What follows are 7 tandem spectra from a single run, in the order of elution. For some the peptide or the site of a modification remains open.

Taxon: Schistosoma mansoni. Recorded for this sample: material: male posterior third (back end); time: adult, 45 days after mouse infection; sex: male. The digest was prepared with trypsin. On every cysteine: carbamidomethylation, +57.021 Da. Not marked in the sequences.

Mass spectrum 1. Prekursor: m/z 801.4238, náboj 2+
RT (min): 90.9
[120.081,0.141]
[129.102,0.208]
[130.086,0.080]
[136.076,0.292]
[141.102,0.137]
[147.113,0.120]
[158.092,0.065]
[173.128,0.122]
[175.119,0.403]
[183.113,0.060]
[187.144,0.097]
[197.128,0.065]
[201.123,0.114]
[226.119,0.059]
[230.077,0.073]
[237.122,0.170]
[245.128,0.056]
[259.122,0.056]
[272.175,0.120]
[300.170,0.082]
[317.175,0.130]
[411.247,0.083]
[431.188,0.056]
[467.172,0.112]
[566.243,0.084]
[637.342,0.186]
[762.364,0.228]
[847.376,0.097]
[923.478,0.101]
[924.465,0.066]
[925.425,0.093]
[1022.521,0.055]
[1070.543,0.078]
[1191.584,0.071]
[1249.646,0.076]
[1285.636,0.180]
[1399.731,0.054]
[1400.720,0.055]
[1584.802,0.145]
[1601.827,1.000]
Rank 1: LWNTFFRPEHVR [90%]
Peak assignments:
[120.081,0.141] <immonium F>
[129.102,0.208] <unassigned>
[130.086,0.080] <unassigned>
[136.076,0.292] <unassigned>
[141.102,0.137] <unassigned>
[147.113,0.120] <unassigned>
[158.092,0.065] <y_1-NH3>
[173.128,0.122] <unassigned>
[175.119,0.403] <y_1>
[183.113,0.060] <unassigned>
[187.144,0.097] <unassigned>
[197.128,0.065] <unassigned>
[201.123,0.114] <unassigned>
[226.119,0.059] <unassigned>
[230.077,0.073] <unassigned>
[237.122,0.170] <unassigned>
[245.128,0.056] <unassigned>
[259.122,0.056] <unassigned>
[272.175,0.120] <a_2>
[300.170,0.082] <b_2>
[317.175,0.130] <unassigned>
[411.247,0.083] <y_3>
[431.188,0.056] <unassigned>
[467.172,0.112] <unassigned>
[566.243,0.084] <unassigned>
[637.342,0.186] <y_5>
[762.364,0.228] <unassigned>
[847.376,0.097] <unassigned>
[923.478,0.101] <y_7-NH3>
[924.465,0.066] <unassigned>
[925.425,0.093] <unassigned>
[1022.521,0.055] <unassigned>
[1070.543,0.078] <y_8-NH3>
[1191.584,0.071] <b_9>
[1249.646,0.076] <unassigned>
[1285.636,0.180] <y_10-NH3>
[1399.731,0.054] <unassigned>
[1400.720,0.055] <unassigned>
[1584.802,0.145] <unassigned>
[1601.827,1.000] <prec>

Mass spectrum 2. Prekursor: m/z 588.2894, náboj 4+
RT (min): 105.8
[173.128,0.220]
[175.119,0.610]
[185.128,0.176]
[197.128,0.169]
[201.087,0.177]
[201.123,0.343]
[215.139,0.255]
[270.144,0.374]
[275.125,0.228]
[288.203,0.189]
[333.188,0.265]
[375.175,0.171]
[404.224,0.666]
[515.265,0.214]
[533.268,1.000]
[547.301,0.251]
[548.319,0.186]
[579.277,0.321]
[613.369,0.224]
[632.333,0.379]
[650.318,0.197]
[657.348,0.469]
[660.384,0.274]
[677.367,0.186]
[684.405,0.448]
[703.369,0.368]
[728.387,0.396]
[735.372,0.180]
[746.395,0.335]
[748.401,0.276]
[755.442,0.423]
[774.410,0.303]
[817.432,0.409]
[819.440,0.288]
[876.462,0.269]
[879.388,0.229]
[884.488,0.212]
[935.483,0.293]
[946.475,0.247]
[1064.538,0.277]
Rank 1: SSLYGPTEM(+15.99)AHTTAIAAVEAASR [90%]
Peak assignments:
[173.128,0.220] <unassigned>
[175.119,0.610] <y_1>
[185.128,0.176] <unassigned>
[197.128,0.169] <unassigned>
[201.087,0.177] <unassigned>
[201.123,0.343] <unassigned>
[215.139,0.255] <unassigned>
[270.144,0.374] <b_3-H2O>
[275.125,0.228] <unassigned>
[288.203,0.189] <unassigned>
[333.188,0.265] <y_3>
[375.175,0.171] <unassigned>
[404.224,0.666] <y_4>
[515.265,0.214] <unassigned>
[533.268,1.000] <y_5>
[547.301,0.251] <unassigned>
[548.319,0.186] <unassigned>
[579.277,0.321] <unassigned>
[613.369,0.224] <unassigned>
[632.333,0.379] <y_6>
[650.318,0.197] <unassigned>
[657.348,0.469] <unassigned>
[660.384,0.274] <unassigned>
[677.367,0.186] <unassigned>
[684.405,0.448] <unassigned>
[703.369,0.368] <y_7>
[728.387,0.396] <unassigned>
[735.372,0.180] <unassigned>
[746.395,0.335] <unassigned>
[748.401,0.276] <unassigned>
[755.442,0.423] <unassigned>
[774.410,0.303] <y_8>
[817.432,0.409] <unassigned>
[819.440,0.288] <unassigned>
[876.462,0.269] <unassigned>
[879.388,0.229] <unassigned>
[884.488,0.212] <unassigned>
[935.483,0.293] <unassigned>
[946.475,0.247] <unassigned>
[1064.538,0.277] <unassigned>

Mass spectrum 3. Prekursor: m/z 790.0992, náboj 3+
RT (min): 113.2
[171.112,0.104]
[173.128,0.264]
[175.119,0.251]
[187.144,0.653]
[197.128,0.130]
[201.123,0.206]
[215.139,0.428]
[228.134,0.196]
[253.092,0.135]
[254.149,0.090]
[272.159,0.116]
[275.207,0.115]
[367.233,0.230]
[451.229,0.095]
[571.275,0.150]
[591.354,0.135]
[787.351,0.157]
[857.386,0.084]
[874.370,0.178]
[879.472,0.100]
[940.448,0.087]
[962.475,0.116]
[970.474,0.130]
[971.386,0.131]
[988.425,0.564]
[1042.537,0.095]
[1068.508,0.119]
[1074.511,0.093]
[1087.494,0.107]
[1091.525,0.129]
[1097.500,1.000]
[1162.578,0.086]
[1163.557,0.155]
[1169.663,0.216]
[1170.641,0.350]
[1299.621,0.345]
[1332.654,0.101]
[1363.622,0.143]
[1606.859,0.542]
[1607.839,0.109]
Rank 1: TLITGLYPENHGVVGNSLLDKK [60%]
Peak assignments:
[171.112,0.104] <unassigned>
[173.128,0.264] <unassigned>
[175.119,0.251] <unassigned>
[187.144,0.653] <a_2>
[197.128,0.130] <b_2-H2O>
[201.123,0.206] <unassigned>
[215.139,0.428] <b_2>
[228.134,0.196] <unassigned>
[253.092,0.135] <unassigned>
[254.149,0.090] <internal-ITG-H2O>
[272.159,0.116] <internal-ITG>
[275.207,0.115] <y_2>
[367.233,0.230] <unassigned>
[451.229,0.095] <unassigned>
[571.275,0.150] <unassigned>
[591.354,0.135] <unassigned>
[787.351,0.157] <unassigned>
[857.386,0.084] <unassigned>
[874.370,0.178] <unassigned>
[879.472,0.100] <unassigned>
[940.448,0.087] <unassigned>
[962.475,0.116] <unassigned>
[970.474,0.130] <unassigned>
[971.386,0.131] <unassigned>
[988.425,0.564] <unassigned>
[1042.537,0.095] <unassigned>
[1068.508,0.119] <unassigned>
[1074.511,0.093] <unassigned>
[1087.494,0.107] <unassigned>
[1091.525,0.129] <unassigned>
[1097.500,1.000] <unassigned>
[1162.578,0.086] <unassigned>
[1163.557,0.155] <unassigned>
[1169.663,0.216] <unassigned>
[1170.641,0.350] <unassigned>
[1299.621,0.345] <unassigned>
[1332.654,0.101] <unassigned>
[1363.622,0.143] <unassigned>
[1606.859,0.542] <y_15>
[1607.839,0.109] <unassigned>

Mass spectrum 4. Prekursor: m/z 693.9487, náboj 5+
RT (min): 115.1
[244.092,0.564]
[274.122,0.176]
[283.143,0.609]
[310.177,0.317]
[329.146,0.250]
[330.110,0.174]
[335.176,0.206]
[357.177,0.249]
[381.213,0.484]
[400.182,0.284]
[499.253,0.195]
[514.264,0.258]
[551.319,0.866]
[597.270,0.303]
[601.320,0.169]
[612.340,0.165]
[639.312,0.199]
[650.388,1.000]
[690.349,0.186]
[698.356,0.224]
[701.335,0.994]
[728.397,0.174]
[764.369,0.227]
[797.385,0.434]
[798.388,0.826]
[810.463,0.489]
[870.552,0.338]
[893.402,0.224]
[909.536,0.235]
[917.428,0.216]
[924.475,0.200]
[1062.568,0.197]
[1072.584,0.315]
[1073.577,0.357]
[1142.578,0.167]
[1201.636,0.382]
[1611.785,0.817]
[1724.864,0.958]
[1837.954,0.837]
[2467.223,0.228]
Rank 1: AVNDVICQVGQVNHEVSTQSVEYVTTRPAHK [90%]
Peak assignments:
[244.092,0.564] <unassigned>
[274.122,0.176] <unassigned>
[283.143,0.609] <unassigned>
[310.177,0.317] <unassigned>
[329.146,0.250] <unassigned>
[330.110,0.174] <unassigned>
[335.176,0.206] <unassigned>
[357.177,0.249] <unassigned>
[381.213,0.484] <unassigned>
[400.182,0.284] <b_4>
[499.253,0.195] <b_5>
[514.264,0.258] <unassigned>
[551.319,0.866] <unassigned>
[597.270,0.303] <unassigned>
[601.320,0.169] <y_10++>
[612.340,0.165] <b_6>
[639.312,0.199] <unassigned>
[650.388,1.000] <unassigned>
[690.349,0.186] <y_18+++>
[698.356,0.224] <unassigned>
[701.335,0.994] <unassigned>
[728.397,0.174] <unassigned>
[764.369,0.227] <unassigned>
[797.385,0.434] <unassigned>
[798.388,0.826] <unassigned>
[810.463,0.489] <y_7>
[870.552,0.338] <unassigned>
[893.402,0.224] <unassigned>
[909.536,0.235] <y_8>
[917.428,0.216] <unassigned>
[924.475,0.200] <unassigned>
[1062.568,0.197] <unassigned>
[1072.584,0.315] <y_9>
[1073.577,0.357] <unassigned>
[1142.578,0.167] <unassigned>
[1201.636,0.382] <y_10>
[1611.785,0.817] <unassigned>
[1724.864,0.958] <unassigned>
[1837.954,0.837] <unassigned>
[2467.223,0.228] <y_22>

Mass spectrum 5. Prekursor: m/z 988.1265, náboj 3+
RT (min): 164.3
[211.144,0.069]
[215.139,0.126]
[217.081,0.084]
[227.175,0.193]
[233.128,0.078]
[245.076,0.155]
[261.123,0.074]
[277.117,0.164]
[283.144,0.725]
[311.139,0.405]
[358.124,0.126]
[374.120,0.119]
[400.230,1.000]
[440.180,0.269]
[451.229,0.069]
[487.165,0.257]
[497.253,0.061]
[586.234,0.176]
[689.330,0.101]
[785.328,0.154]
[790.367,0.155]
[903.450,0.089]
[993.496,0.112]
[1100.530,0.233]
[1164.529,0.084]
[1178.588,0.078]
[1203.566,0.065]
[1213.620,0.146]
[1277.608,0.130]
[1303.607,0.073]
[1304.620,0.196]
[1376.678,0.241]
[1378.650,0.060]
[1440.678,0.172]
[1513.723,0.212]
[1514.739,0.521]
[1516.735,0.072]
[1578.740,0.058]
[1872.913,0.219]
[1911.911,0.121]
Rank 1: YFEITDEQPYVHYINM(+15.99)LTSSDPQR [90%]
Peak assignments:
[211.144,0.069] <unassigned>
[215.139,0.126] <internal-IT>
[217.081,0.084] <internal-TD>
[227.175,0.193] <unassigned>
[233.128,0.078] <internal-PY-CO>
[245.076,0.155] <internal-DE>
[261.123,0.074] <internal-PY>
[277.117,0.164] <internal-FE>
[283.144,0.725] <a_2>
[311.139,0.405] <b_2>
[358.124,0.126] <unassigned>
[374.120,0.119] <unassigned>
[400.230,1.000] <y_3>
[440.180,0.269] <b_3>
[451.229,0.069] <unassigned>
[487.165,0.257] <unassigned>
[497.253,0.061] <internal-PYVH>
[586.234,0.176] <unassigned>
[689.330,0.101] <unassigned>
[785.328,0.154] <unassigned>
[790.367,0.155] <y_7>
[903.450,0.089] <y_8>
[993.496,0.112] <unassigned>
[1100.530,0.233] <y_10-CH4SO>
[1164.529,0.084] <y_10>
[1178.588,0.078] <unassigned>
[1203.566,0.065] <unassigned>
[1213.620,0.146] <y_11-CH4SO>
[1277.608,0.130] <y_11>
[1303.607,0.073] <unassigned>
[1304.620,0.196] <unassigned>
[1376.678,0.241] <y_12-CH4SO>
[1378.650,0.060] <unassigned>
[1440.678,0.172] <y_12>
[1513.723,0.212] <unassigned>
[1514.739,0.521] <unassigned>
[1516.735,0.072] <unassigned>
[1578.740,0.058] <unassigned>
[1872.913,0.219] <y_16-CH4SO>
[1911.911,0.121] <unassigned>

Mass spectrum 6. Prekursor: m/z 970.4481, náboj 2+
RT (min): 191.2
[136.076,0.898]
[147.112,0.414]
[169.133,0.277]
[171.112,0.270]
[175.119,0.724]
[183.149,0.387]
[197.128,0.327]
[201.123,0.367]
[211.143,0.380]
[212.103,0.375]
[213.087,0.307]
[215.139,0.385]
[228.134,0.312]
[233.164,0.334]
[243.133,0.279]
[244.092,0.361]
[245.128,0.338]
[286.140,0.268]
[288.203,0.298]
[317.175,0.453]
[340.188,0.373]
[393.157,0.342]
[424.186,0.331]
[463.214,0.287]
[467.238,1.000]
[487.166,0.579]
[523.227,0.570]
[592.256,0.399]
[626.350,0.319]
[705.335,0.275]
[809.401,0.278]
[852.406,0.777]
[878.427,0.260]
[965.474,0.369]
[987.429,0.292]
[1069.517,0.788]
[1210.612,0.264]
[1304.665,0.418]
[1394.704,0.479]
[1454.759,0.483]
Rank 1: NFMQDPLEIFIENDSK [90%]
Peak assignments:
[136.076,0.898] <unassigned>
[147.112,0.414] <y_1>
[169.133,0.277] <unassigned>
[171.112,0.270] <unassigned>
[175.119,0.724] <unassigned>
[183.149,0.387] <unassigned>
[197.128,0.327] <unassigned>
[201.123,0.367] <unassigned>
[211.143,0.380] <unassigned>
[212.103,0.375] <unassigned>
[213.087,0.307] <unassigned>
[215.139,0.385] <unassigned>
[228.134,0.312] <unassigned>
[233.164,0.334] <unassigned>
[243.133,0.279] <unassigned>
[244.092,0.361] <unassigned>
[245.128,0.338] <unassigned>
[286.140,0.268] <unassigned>
[288.203,0.298] <unassigned>
[317.175,0.453] <unassigned>
[340.188,0.373] <unassigned>
[393.157,0.342] <b_3>
[424.186,0.331] <unassigned>
[463.214,0.287] <y_4>
[467.238,1.000] <unassigned>
[487.166,0.579] <unassigned>
[523.227,0.570] <unassigned>
[592.256,0.399] <y_5>
[626.350,0.319] <unassigned>
[705.335,0.275] <y_6>
[809.401,0.278] <unassigned>
[852.406,0.777] <y_7>
[878.427,0.260] <unassigned>
[965.474,0.369] <unassigned>
[987.429,0.292] <unassigned>
[1069.517,0.788] <unassigned>
[1210.612,0.264] <unassigned>
[1304.665,0.418] <y_11>
[1394.704,0.479] <unassigned>
[1454.759,0.483] <unassigned>

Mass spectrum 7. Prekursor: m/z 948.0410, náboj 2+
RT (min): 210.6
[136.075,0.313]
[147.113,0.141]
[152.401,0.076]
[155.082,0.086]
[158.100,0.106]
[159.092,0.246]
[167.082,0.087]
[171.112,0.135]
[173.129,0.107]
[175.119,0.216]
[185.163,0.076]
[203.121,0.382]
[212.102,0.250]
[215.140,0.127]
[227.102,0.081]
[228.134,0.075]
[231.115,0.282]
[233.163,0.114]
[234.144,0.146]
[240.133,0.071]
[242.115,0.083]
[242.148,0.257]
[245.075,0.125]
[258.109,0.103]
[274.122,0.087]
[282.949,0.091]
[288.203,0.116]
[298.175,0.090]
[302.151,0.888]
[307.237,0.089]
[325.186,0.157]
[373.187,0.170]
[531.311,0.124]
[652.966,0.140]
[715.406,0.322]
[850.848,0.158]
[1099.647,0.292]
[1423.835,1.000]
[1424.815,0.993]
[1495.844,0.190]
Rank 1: MVAVAPNLTALVGELLGAR [90%]
Peak assignments:
[136.075,0.313] <unassigned>
[147.113,0.141] <unassigned>
[152.401,0.076] <unassigned>
[155.082,0.086] <unassigned>
[158.100,0.106] <unassigned>
[159.092,0.246] <unassigned>
[167.082,0.087] <unassigned>
[171.112,0.135] <unassigned>
[173.129,0.107] <unassigned>
[175.119,0.216] <y_1>
[185.163,0.076] <unassigned>
[203.121,0.382] <a_2>
[212.102,0.250] <unassigned>
[215.140,0.127] <unassigned>
[227.102,0.081] <unassigned>
[228.134,0.075] <unassigned>
[231.115,0.282] <b_2>
[233.163,0.114] <unassigned>
[234.144,0.146] <unassigned>
[240.133,0.071] <unassigned>
[242.115,0.083] <unassigned>
[242.148,0.257] <internal-AVA>
[245.075,0.125] <unassigned>
[258.109,0.103] <unassigned>
[274.122,0.087] <unassigned>
[282.949,0.091] <unassigned>
[288.203,0.116] <unassigned>
[298.175,0.090] <unassigned>
[302.151,0.888] <b_3>
[307.237,0.089] <unassigned>
[325.186,0.157] <internal-PNL>
[373.187,0.170] <unassigned>
[531.311,0.124] <unassigned>
[652.966,0.140] <unassigned>
[715.406,0.322] <y_7>
[850.848,0.158] <unassigned>
[1099.647,0.292] <y_11>
[1423.835,1.000] <y_14>
[1424.815,0.993] <unassigned>
[1495.844,0.190] <unassigned>